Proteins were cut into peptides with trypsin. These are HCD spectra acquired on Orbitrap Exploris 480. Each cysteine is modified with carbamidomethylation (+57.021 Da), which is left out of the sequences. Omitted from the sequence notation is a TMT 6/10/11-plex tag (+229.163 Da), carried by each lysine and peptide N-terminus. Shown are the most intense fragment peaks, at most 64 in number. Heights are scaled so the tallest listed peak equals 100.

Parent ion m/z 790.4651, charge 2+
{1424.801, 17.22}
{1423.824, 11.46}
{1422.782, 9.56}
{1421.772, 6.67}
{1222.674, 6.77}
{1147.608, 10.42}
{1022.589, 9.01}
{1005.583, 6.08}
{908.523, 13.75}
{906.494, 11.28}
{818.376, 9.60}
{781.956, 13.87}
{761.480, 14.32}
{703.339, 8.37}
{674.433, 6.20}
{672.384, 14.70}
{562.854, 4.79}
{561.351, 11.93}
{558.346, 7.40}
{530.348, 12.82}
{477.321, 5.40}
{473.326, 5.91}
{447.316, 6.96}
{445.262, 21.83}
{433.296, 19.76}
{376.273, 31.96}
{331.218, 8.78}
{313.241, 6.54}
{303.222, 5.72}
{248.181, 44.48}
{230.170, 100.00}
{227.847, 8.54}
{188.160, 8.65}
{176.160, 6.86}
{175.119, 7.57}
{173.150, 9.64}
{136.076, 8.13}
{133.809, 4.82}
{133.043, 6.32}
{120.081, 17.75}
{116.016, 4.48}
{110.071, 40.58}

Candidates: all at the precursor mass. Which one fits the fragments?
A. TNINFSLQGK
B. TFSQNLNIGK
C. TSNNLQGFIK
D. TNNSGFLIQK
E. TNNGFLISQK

A, namely TNINFSLQGK. Counting the matched b and y ions gives 13 for A, 4 for B, 2 for C, 3 for D and 3 for E.

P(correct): 99%
Fragment matches:
  230.170 cleaved tag
  376.273 y1
  445.262 b2
  433.296 y2
  120.081 imm F
  672.384 b4
  761.480 y5
  781.956 precursor-NH3²⁺
  908.523 y6
  530.348 a3
  561.351 y3
  906.494 b6
  1147.608 b8
  1022.589 y7
  331.218 b1
  558.346 b3
  674.433 y4
  303.222 a1